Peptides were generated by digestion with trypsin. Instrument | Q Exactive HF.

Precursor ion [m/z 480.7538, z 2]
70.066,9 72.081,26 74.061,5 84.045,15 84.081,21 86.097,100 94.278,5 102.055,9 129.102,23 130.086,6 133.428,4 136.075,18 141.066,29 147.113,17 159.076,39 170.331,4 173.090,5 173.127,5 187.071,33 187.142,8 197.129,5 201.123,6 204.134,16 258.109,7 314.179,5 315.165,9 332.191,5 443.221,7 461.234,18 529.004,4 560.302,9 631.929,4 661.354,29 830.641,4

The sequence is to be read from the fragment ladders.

Neutral mass 959.493 Da (precursor m/z 480.7538, 2+).

We read the y series from the C-terminus, starting from water plus a proton (19.018):
y1 147.113: +128.095 = K
y2 204.134: +57.021 = G
y3 332.191: +128.057 = Q
y4 461.234: +129.043 = E
y5 560.302: +99.068 = V
y6 661.354: +101.052 = T
Last y ion to whole peptide (MH+): 299.15 = tentatively L/I + W, order unknown

These steps get as far as (299.15 Da)TVEQGK, leaving the gaps open.

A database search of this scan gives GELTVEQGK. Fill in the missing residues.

299.15 = GEL (calculated 299.148)
The peptide's calculated mass is 959.492 Da.

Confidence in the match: confident
Matched peaks: 147.113 = y1, 204.134 = y2, 332.191 = y3, 461.234 = y4, 560.302 = y5, 661.354 = y6, 187.071 = b2, 129.102 = y1-H2O, 130.086 = y1-NH3, 314.179 = y3-H2O, 315.165 = y3-NH3, 443.221 = y4-H2O, 159.076 = a2, 173.127 = internal TV-CO, 201.123 = internal TV, 258.109 = internal EQ, 72.081 = imm(V), 74.061 = imm(T), 84.045 = imm(E-H2O), 84.081 = imm(K-NH3), 86.097 = imm(L/I), 102.055 = imm(E)